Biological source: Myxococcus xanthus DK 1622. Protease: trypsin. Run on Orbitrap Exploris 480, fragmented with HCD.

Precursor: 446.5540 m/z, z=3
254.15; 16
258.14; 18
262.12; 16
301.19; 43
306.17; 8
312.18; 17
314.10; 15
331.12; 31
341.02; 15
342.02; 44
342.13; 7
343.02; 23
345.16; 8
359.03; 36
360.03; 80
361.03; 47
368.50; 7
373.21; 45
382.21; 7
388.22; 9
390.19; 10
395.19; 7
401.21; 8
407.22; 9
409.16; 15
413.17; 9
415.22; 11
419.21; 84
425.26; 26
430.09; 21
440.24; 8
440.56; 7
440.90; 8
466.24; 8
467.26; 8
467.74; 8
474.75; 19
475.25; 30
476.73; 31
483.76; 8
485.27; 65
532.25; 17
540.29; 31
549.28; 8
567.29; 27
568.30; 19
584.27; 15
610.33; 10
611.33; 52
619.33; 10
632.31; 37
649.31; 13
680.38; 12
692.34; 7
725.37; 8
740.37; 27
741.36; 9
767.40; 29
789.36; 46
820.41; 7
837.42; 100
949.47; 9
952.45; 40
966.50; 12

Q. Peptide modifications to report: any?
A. No modifications to list.

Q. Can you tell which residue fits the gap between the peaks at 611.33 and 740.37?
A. Observed difference: 129.04. Matching residue: glutamate (E). Residue mass: 129.04.

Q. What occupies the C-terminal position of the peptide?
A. Residue: arginine (R).

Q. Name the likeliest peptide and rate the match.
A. GLSQDPEADLHR
Assignment confidence: confident, 99%

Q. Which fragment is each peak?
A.
258.14  b3+
306.17  y5++
312.18  y2+
331.12  int SQD
342.13  int DPE
413.17  int DPEA
419.21  y7++
425.26  y3+
476.73  y8++
532.25  y9-NH3++
540.29  y4+
584.27  y10++
611.33  y5+
632.31  y11-NH3++
740.37  y6+
837.42  y7+
952.45  y8+
Likely co-fragmented peptide: NFM(ox)PSPGK, charge 2, m/z 447.21; its peaks: b2+ 262.12, y3+ 301.19, y4+ 388.22, b3+ 409.16, y5+ 485.27